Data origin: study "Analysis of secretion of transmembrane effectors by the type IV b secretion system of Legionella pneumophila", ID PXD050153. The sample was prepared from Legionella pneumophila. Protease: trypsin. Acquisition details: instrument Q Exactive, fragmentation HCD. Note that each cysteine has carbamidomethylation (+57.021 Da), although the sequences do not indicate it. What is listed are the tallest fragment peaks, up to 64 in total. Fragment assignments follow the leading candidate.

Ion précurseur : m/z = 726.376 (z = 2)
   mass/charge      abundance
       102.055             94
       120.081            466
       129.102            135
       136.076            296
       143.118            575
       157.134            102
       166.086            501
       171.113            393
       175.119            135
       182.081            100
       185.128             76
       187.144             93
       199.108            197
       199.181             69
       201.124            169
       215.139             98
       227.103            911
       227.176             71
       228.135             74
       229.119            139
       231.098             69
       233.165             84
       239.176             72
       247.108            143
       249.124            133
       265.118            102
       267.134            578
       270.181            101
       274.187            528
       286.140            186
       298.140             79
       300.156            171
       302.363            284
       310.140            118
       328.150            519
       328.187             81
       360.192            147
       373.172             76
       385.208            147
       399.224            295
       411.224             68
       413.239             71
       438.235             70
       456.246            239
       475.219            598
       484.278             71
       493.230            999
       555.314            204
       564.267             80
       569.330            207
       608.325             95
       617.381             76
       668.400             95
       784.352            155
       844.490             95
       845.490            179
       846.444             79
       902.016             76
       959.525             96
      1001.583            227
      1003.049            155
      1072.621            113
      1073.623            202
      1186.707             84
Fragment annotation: 166.09 y1, 267.13 y2, 493.23 y4, 564.27 y5, 784.35 y7, 171.11 b2, 399.22 b4, 569.33 b6, 668.40 b7, 959.53 b10, 249.12 y2-H2O, 475.22 y4-H2O, 143.12 a2, 157.13 internal-AI-CO, 185.13 internal-AI, 199.11 internal-PE-CO, 201.12 internal-ID-CO, 227.10 internal-PE, 229.12 internal-ID, 231.10 internal-ET, 270.18 internal-LGV, 286.14 internal-DLG, 298.14 internal-APE, 300.16 internal-AID, 310.14 internal-PET-H2O, 328.15 internal-PET, 385.21 internal-DLGV, 413.24 internal-AIDL, 102.06 imm(E), 120.08 imm(F), 136.08 imm(Y)
Call: VAIDLGVYGAPETF (95%)
Modifications: none; Molecular formula: C68H102N14O21; Theoretical neutral mass: 1450.7344 Da; Intensity explained: 67%; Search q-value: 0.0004; Order taken from the database: V1-A2, I3-D4, L5-G6, Y8-G9, P11-E12